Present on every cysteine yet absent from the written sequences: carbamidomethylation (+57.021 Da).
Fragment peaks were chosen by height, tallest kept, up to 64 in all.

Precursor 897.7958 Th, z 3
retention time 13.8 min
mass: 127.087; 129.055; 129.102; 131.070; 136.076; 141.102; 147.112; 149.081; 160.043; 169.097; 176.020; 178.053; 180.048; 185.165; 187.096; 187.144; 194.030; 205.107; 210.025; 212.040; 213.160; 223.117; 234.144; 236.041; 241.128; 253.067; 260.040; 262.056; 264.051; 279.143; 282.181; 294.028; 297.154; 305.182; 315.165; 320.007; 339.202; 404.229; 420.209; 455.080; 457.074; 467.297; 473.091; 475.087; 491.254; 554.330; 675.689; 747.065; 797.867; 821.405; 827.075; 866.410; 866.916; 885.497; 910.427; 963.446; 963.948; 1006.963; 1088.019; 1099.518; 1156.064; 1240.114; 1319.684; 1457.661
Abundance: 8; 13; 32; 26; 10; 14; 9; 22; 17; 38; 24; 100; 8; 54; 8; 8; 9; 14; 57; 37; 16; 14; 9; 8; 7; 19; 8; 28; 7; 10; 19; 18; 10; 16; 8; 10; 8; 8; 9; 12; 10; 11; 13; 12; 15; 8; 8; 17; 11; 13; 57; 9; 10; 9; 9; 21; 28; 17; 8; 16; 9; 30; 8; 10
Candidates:
- VIPALGKSPPHHSGFQQYQQADASK - almost certain
Molecular formula: C120H183N35O36; Intensity explained: 37%; Bond coverage: 12 of 24; Protein match: Nonsense-mediated mRNA decay factor SMG7 (Smg7, Q5RJH6); Protein positions: 725-749; Protein's organism: Mus musculus; Precursor neutral mass: 2690.366 Da; Order not shown by the fragments: V1-I2, P3-A4, G6-K7, P9-H11, S13-Q17, Y18-A21
Annotated peaks: 129.102 is y1-H2O, 136.076 is immonium Y, 147.112 is y1, 185.165 is a2, 213.160 is b2, 234.144 is y2, 282.181 is int IPA, 305.182 is y3, 339.202 is int PALG, 420.209 is y4, 467.297 is int PALGK, 554.330 is int PALGKS, 797.867 is y14^2+, 827.075 is y23^3+, 910.427 is y8, 963.446 is y17^2+, 963.948 is y17^2+ iso1, 1006.963 is y18^2+, 1099.518 is y20^2+, 1156.064 is y21^2+, 1240.114 is y23^2+, 1457.661 is y13

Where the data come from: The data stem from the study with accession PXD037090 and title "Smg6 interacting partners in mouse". Organism of origin: Mus musculus. Sample conditions: material: testis lysate; treatment: immunoprecipitation with anti-SMG7. Digest: trypsin. Fragmentation: HCD; instrument: LTQ Orbitrap Elite.